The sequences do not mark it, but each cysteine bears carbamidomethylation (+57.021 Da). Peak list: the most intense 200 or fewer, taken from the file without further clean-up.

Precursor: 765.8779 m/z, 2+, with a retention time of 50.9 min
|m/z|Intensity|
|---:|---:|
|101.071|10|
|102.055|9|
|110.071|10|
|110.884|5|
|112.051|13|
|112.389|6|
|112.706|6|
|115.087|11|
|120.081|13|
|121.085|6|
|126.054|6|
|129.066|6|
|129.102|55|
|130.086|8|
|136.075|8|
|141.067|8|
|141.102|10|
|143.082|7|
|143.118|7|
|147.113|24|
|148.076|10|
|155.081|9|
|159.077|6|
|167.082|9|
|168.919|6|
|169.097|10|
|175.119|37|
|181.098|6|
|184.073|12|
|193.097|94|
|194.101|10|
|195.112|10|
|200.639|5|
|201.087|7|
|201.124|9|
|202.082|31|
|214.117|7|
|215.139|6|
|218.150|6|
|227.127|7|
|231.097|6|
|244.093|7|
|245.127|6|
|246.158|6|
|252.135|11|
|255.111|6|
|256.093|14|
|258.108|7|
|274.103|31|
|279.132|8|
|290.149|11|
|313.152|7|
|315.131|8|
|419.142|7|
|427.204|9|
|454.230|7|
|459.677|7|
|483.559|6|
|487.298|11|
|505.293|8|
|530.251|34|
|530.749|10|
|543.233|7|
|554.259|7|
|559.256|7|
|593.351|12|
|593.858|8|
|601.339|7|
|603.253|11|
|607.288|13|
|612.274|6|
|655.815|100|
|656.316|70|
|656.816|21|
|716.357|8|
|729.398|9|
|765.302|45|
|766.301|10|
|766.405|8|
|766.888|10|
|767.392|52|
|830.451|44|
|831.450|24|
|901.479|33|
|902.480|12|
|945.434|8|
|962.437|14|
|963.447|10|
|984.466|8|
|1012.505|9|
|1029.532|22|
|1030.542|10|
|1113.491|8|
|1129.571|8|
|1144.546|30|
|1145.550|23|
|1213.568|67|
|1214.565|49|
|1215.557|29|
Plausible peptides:
#1 ASDLDQATQNQLAR (99%)
Modifications: none | Chemical formula: C61H103N21O25 | Calculated monoisotopic mass: 1529.7434 Da | Share of listed intensity explained: 19% | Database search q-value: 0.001 | Protein: ATP synthase subunit alpha, chloroplastic (atpA, P56294) | Position in protein: 400-413 | Observed mass: 1529.741 Da
Annotation:
y1 175.119
y2 246.158
y4 487.298
y5 601.339
y6 729.398
y7 830.451
y8 901.479
y9 1029.532
b2 159.077
b3 274.103
y9-NH3 1012.505
b2-H2O 141.067
b3-H2O 256.093
int DQA 315.131
imm Q 101.071
y7 13C 831.450
y8 13C 902.480
y9 13C 1030.542

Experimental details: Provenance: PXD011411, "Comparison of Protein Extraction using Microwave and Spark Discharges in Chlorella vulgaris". The sample derives from Chlorella vulgaris. Recorded for this sample: material: whole cells; treatment: spark discharge; extract: pellet; time: directly processed. Digestion protease: trypsin. Acquired on Q Exactive with HCD.